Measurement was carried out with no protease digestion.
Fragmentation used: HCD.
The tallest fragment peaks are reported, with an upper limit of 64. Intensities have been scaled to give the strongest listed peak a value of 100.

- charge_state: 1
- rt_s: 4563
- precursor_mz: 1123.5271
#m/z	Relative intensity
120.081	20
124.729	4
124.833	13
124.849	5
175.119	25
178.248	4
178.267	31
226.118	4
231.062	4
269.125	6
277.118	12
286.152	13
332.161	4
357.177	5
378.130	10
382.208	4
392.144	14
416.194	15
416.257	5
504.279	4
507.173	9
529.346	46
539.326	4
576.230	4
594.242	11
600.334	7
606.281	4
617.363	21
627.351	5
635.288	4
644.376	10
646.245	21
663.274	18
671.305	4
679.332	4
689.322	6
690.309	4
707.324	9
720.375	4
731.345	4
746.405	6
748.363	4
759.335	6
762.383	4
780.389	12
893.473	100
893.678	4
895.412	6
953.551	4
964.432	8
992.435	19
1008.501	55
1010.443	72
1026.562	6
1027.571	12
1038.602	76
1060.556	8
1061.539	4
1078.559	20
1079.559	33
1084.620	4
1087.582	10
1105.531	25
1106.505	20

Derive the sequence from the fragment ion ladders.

At charge 1+, a precursor m/z of 1123.5271 gives a neutral mass of 1122.520 Da.

Series: y; read from: C-terminus; start: water plus a proton (19.018):
y? 617.363: +598.345 = a stretch of undetermined residues
y? 746.405: +129.042 = E
y? 893.473: +147.068 = F
y? 1008.501: +115.028 = D
From the last y ion to the whole peptide (MH+): 115.03 = D

b series (read from the N-terminus; start 1.007, a proton):
b2 231.062: +230.055 = maybe D + D
b3 378.130: +147.068 = F
b4 507.173: +129.043 = E
b5 663.274: +156.101 = R
b? 992.435: +329.161 = a stretch of undetermined residues
Going from the last b ion to the whole peptide (MH+ minus water): 113.08 = L/I

The steps fix DDFER[329.161 Da]L, where a mass stands for residues that they leave open. L = Leu or Ile.

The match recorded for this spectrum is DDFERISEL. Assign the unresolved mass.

329.161 Da is ISE, whose residues add up to 329.159.
Peptide mass: 1122.519 Da (calculated).

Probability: 99%
Fragment assignments:
m/z 120.081: Imm-F
m/z 231.062: b2
m/z 378.130: b3
m/z 392.144: DFE internal
m/z 507.173: b4
m/z 600.334: y5-NH3
m/z 617.363: y5
m/z 646.245: b5-NH3
m/z 663.274: b5
m/z 746.405: y6
m/z 759.335: b6-NH3
m/z 893.473: y7
m/z 964.432: a8
m/z 992.435: b8
m/z 1008.501: y8
m/z 1106.505: precursor-NH3